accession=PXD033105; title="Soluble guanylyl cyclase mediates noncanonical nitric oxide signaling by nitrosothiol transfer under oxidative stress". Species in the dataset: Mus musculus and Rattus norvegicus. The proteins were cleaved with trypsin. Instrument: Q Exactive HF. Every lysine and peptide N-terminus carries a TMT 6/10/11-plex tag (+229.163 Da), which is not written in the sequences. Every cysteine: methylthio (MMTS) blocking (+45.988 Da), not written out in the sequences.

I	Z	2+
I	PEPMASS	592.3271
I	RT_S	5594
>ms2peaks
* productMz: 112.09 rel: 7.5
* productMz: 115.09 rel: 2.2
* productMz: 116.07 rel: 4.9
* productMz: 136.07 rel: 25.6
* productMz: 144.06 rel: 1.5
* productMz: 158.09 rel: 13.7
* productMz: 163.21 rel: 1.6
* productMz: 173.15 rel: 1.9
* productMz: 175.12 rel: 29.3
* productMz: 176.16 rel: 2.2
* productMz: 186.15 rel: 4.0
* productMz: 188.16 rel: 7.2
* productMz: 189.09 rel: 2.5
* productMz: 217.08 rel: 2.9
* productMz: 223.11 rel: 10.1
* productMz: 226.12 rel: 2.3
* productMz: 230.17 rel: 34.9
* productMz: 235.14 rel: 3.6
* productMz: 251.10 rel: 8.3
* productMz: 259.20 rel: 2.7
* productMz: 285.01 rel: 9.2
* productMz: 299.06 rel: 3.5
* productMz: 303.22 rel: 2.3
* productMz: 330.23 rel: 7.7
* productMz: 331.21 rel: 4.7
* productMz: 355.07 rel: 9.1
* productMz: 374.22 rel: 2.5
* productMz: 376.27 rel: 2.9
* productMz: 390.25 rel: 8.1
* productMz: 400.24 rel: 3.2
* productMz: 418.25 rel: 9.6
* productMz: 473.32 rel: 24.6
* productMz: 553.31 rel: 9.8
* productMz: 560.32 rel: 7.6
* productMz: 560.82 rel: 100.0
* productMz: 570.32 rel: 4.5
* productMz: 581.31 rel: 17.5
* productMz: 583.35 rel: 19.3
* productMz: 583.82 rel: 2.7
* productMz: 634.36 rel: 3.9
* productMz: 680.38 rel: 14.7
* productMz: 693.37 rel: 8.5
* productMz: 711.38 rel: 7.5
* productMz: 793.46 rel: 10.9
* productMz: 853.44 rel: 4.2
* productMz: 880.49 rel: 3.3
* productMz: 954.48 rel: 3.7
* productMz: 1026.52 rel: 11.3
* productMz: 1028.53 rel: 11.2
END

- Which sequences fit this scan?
  TSYVLSER
ID confidence: 99%
Lower-ranked matches: none in contention

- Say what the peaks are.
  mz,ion
112.09,imm. R-NH3
136.07,imm. Y
158.09,y1-NH3
175.12,y1
230.17,whole tag
303.22,a1
331.21,b1
390.25,a2
400.24,b2-H2O
418.25,b2
553.31,a3
581.31,b3
583.82,precursor-NH3++
680.38,b4
793.46,b5
853.44,y7
880.49,b6